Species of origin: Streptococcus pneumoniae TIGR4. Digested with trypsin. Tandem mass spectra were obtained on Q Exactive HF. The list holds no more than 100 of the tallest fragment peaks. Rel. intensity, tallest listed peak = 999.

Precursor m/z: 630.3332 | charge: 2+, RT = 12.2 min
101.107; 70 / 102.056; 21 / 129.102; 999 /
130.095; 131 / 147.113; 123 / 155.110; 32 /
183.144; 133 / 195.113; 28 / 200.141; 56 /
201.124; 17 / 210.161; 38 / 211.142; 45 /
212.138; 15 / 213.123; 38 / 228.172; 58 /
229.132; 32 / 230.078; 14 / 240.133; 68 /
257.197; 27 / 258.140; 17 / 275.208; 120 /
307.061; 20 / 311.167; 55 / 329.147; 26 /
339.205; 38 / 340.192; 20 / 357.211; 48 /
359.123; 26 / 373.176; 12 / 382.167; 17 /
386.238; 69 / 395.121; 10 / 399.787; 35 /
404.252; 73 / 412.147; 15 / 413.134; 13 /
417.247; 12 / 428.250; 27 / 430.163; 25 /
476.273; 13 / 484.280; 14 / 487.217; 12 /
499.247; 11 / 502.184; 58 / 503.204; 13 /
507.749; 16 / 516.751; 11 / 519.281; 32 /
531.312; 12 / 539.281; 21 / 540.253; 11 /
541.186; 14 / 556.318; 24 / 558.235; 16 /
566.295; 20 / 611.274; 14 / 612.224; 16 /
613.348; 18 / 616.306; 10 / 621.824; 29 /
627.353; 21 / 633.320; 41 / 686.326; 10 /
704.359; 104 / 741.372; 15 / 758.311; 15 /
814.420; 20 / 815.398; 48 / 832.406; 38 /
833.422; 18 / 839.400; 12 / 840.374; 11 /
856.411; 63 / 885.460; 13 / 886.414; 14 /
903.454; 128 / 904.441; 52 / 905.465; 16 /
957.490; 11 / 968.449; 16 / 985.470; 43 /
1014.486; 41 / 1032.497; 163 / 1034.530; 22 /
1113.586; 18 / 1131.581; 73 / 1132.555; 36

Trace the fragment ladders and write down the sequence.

Precursor record: m/z 630.3332 | charge 2+ | neutral mass 1258.652 Da.

With water plus a proton (19.018) as the starting point, the y ladder from the C-terminus reads:
y1 147.113: +128.095 = K
y2 275.208: +128.095 = K
y3 404.252: +129.044 = E
y4 519.281: +115.029 = D
y5 633.320: +114.039 = N
y6 704.359: +71.039 = A
y7 832.406: +128.047 = Q
y8 903.454: +71.048 = A
y9 1032.497: +129.043 = E
y10 1131.581: +99.084 = V
MH+ exceeds the last y ion by 128.08, corresponding to K

b series, N-terminal residue first, counted from a proton (1.007):
b2 228.172: +227.165 = a gap that may be K + V (this step gives no order)
b3 357.211: +129.039 = E
b4 428.250: +71.039 = A
b5 556.318: +128.068 = Q
b6 627.353: +71.035 = A
b8 856.411: +229.058 = a gap that may be D + N (this step gives no order)
b9 985.470: +129.059 = E
From the last b ion to the whole peptide (MH+, less water): 256.18 = a mass that would fit K + K

The matching peptide is KVEAQANDEKK; 1258.652 Da is its calculated mass.

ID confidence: 99%
Ion assignments:
| m/z | ion |
|---|---|
| 129.102 | y(1)-H2O |
| 1032.497 | y(9) |
| 903.454 | y(8) |
| 147.113 | y(1) |
| 275.208 | y(2) |
| 704.359 | y(6) |
| 404.252 | y(3) |
| 1131.581 | y(10) |
| 101.107 | a(1) |
| 386.238 | y(3)-H2O |
| 856.411 | b(8) |
| 228.172 | b(2) |
| 357.211 | b(3) |
| 815.398 | y(7)-NH3 |
| 211.142 | b(2)-NH3 |
| 985.470 | b(9) |
| 633.320 | y(5) |
| 1014.486 | y(9)-H2O |
| 210.161 | b(2)-H2O |
| 339.205 | b(3)-H2O |
| 832.406 | y(7) |
| 519.281 | y(4) |
| 621.824 | prec-NH3^2 |
| 257.197 | y(2)-H2O |
| 428.250 | b(4) |
| 359.123 | internal NDE |
| 329.147 | internal EAQ |
| 556.318 | b(5) |
| 102.056 | imm(E) |
| 627.353 | b(6) |
| 539.281 | b(5)-NH3 |
| 566.295 | y(10)^2 |
| 340.192 | b(3)-NH3 |
| 814.420 | y(7)-H2O |
| 507.749 | y(9)-H2O^2 |
| 968.449 | b(9)-NH3 |
| 886.414 | y(8)-NH3 |
| 230.078 | internal ND |
| 839.400 | b(8)-NH3 |
| 487.217 | internal NDEK |
| 516.751 | y(9)^2 |
| 616.306 | y(5)-NH3 |